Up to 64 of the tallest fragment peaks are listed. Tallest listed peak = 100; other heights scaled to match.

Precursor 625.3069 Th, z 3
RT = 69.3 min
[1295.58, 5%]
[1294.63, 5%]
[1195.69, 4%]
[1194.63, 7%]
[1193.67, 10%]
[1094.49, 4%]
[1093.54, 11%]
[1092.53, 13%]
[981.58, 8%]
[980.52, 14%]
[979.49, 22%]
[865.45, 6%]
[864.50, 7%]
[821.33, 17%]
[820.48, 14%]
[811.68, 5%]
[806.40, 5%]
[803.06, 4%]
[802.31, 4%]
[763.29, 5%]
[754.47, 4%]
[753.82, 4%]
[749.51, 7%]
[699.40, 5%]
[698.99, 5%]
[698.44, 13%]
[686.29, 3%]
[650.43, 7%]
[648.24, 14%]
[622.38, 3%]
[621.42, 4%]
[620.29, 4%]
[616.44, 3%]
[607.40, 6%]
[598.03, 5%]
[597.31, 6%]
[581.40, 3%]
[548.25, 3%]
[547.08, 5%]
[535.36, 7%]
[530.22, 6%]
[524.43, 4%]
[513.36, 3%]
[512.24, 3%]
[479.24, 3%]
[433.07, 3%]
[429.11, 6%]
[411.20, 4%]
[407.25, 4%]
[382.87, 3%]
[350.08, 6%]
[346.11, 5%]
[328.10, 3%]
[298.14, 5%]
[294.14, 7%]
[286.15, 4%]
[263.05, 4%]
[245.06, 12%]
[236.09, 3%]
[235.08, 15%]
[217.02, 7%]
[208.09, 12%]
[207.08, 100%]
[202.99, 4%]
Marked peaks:
- 294.14: y2+
- 407.25: y3+
- 535.36: y4+
- 650.43: y5+
- 749.51: y6+
- 979.49: y8+
- 1092.53: y9+
- 1193.67: y10+
- 597.31: y10++
- 1294.63: y11+
- 648.24: y11++
- 698.44: y12++
- 820.48: y14++
- 235.08: b2+
- 350.08: b3+
- 479.24: b4+
- 207.08: a2+
- 980.52: y8+ iso1
- 1093.54: y9+ iso1
- 1194.63: y10+ iso1
- 1295.58: y11+ iso1
Matches:
* SFDETTTLDDVDKLFK | 0.99
Modifications: none; Elemental formula: C83H128N18O31; Monoisotopic mass: 1872.8993 Da; Error: -0.2 ppm; Share of listed intensity explained: 57%; Cleavages seen: 12 of 15; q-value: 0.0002; Precursor neutral mass: 1872.899 Da; Termini: one end was not made by the enzyme

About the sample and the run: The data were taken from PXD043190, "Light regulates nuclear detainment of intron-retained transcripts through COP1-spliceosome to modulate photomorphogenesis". Origin (species): Arabidopsis thaliana. The study asks how light and the E3 ligase COP1 control intron retention and nuclear detainment of intron-retained transcripts through the spliceosome during Arabidopsis seedling photomorphogenesis. For this proteomics part, tagged dominant cop1-6 suppressor proteins (DCS1–DCS6) were immunoprecipitated from overexpression lines, and co-purified proteins were identified to define the DCS interactomes and their links to the spliceosome. The sample: genotype: DCS6 overexpression (YFP tag); treatment: immunoprecipitation bait DCS6 (YFP tag). Protease used: trypsin. The instrument was Orbitrap Fusion, and the fragmentation method was HCD. Fragment m/z values are accurate only to about 0.5.